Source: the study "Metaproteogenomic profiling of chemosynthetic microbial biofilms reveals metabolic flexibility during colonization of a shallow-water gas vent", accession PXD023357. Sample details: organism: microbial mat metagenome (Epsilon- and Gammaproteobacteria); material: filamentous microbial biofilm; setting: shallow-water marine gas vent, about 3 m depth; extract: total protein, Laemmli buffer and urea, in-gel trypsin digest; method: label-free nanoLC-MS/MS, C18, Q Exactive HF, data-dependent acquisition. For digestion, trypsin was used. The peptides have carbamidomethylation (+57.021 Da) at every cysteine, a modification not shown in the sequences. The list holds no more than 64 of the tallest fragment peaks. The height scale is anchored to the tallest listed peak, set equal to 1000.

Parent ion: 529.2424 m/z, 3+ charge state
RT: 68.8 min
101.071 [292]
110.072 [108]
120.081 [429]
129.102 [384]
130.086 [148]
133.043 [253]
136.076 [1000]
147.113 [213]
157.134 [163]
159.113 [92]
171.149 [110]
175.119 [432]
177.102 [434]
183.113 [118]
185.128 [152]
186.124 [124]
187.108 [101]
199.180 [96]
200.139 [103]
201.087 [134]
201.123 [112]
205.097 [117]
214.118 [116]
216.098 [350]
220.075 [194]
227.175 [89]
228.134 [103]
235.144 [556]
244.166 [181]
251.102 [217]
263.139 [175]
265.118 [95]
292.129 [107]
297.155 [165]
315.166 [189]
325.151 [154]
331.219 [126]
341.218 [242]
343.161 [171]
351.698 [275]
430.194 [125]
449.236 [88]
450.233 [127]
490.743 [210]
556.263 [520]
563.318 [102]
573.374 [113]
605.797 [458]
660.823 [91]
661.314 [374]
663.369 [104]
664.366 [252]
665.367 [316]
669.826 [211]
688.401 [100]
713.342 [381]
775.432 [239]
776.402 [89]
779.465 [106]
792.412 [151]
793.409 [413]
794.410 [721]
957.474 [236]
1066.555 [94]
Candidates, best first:
- CSQVMYDELERR (very high)
Modified residues: only the fixed ones
Chemical formula: C64H104N20O23S2
Mass error: +1.8 ppm
Explained intensity: 36%
Bond coverage: 8 of 11
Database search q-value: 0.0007
Observed mass: 1584.705 Da
Order not shown by the fragments: Y6-D7, E8-E10
Explained peaks: {"imm Q": 101.071, "a1": 133.043, "imm Y": 136.076, "y1": 175.119, "a2": 220.075, "int. SQV-18": 297.155, "int. SQV": 315.166, "y2": 331.219, "y5^2": 351.698, "y7^2": 490.743, "y8^2": 556.263, "y9^2": 605.797, "y10-18^2": 660.823, "y10-17^2": 661.314, "y10^2": 669.826, "y11^2": 713.342}